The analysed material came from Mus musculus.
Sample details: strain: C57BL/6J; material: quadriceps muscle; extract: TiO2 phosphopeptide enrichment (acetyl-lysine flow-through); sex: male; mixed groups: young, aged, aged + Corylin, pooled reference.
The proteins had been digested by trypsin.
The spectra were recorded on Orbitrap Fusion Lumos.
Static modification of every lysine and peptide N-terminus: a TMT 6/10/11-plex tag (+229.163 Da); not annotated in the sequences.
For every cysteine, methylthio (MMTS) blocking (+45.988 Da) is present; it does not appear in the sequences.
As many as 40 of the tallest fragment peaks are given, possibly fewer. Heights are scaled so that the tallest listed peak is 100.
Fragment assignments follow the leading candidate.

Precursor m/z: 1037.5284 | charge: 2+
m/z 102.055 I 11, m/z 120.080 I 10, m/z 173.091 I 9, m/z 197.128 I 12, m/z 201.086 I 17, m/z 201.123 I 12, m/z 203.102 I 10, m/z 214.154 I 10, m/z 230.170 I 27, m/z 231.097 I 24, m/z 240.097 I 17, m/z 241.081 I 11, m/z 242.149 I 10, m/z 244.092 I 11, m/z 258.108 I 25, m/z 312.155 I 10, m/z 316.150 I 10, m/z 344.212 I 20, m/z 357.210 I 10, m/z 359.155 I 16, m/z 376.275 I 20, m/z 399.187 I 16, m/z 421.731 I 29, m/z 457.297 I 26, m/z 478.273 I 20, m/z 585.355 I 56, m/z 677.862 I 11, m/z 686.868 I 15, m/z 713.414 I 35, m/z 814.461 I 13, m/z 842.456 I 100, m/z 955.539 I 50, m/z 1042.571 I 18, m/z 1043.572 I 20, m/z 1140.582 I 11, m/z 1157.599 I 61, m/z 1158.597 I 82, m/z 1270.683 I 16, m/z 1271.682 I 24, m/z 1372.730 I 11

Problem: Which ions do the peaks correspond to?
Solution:
- 344.212: b1 +N
- 457.297: b2 +L
- 585.355: b3 +Q
- 713.414: b4 +Q
- 842.456: b5 +E
- 955.539: b6 +I
- 1042.571: b7 +S
- 1157.599: b8 +D
- 1270.683: b9 +L
- 244.092: y3-H2O
- 1140.582: b8-NH3
- 814.461: a5
- 173.091: internal AE-CO
- 201.086: internal AE
- 201.123: internal IS
- 203.102: internal TE-CO
- 214.154: internal LQ-CO
- 231.097: internal TE
- 240.097: internal QE-H2O
- 242.149: internal LQ
- 258.108: internal QE
- 316.150: internal ISD
- 359.155: internal TEQ
- 102.055: immonium E
- 230.170: cleaved tag
- 1043.572: b7 iso1
- 1158.597: b8 iso1
- 1271.682: b9 iso1

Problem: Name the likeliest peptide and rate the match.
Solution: NLQQEISDLTEQIAEGG 0.99

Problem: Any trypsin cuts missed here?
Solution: Missed sites: 0.

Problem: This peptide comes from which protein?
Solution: Myosin-2 (Myh2, G3UW82), residues 1511 to 1527; the same sequence is also encoded elsewhere (other genes: 3).

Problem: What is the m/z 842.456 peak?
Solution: The ion at m/z 842.456 is b5, corresponding to the first 5 residues (NLQQE), charge 1+.

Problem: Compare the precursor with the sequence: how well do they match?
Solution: m/z calculated: 1037.5287. Resulting error: -0.3 ppm.